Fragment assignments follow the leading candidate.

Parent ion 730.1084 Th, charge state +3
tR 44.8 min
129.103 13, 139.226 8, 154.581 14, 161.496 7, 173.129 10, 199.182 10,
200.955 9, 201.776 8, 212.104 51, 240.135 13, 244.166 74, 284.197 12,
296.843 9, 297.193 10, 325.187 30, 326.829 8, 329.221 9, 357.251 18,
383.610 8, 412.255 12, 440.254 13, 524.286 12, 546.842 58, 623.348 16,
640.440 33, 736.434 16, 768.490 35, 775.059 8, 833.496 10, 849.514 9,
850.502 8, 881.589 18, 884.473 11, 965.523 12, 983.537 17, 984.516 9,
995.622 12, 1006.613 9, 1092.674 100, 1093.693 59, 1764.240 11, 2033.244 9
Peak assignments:
m/z 244.166: y2
m/z 357.251: y3
m/z 640.440: y6
m/z 768.490: y7
m/z 881.589: y8
m/z 995.622: y9
m/z 1092.674: y10
m/z 546.842: y10++
m/z 884.473: b10
m/z 983.537: b11
m/z 129.103: y1-H2O
m/z 240.135: b3-H2O
m/z 440.254: b5-H2O
m/z 965.523: b11-H2O
m/z 173.129: a2
m/z 212.104: internal-PN
m/z 284.197: internal-AVL
m/z 325.187: internal-LPN
m/z 412.255: internal-IQAV
m/z 623.348: internal-PNIQAV
Proposed peptide: LSGVTIAQGGVLPNIQAVLLPK
How sure: 0.90
Molecular formula: C100H174N26O28
Error: +2.0 ppm
Explained intensity: 68%
Cleavages seen: 9 of 21
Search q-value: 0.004
Source protein: Histone H2A (ANN_27742, A0ABQ8RV10)
Location: 97-118
Precursor neutral mass: 2187.303 Da
Order taken from the database: L1-G10, A17-L19, P21-K22

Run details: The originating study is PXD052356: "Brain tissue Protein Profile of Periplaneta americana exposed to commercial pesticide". Derived from Periplaneta americana. Brain lysate in urea/thiourea buffer, TCEP/DTT reduction, trypsin digestion, desalting; EASY-nLC 1200 with PepMap C18 50 cm column, 60 min gradient; Q Exactive Plus Orbitrap, m/z 350-2000. Conditions of this sample: material: brain tissue; treatment: commercial pesticide (Laxman Rekha). The protease used was trypsin. Ion dissociation was performed by HCD.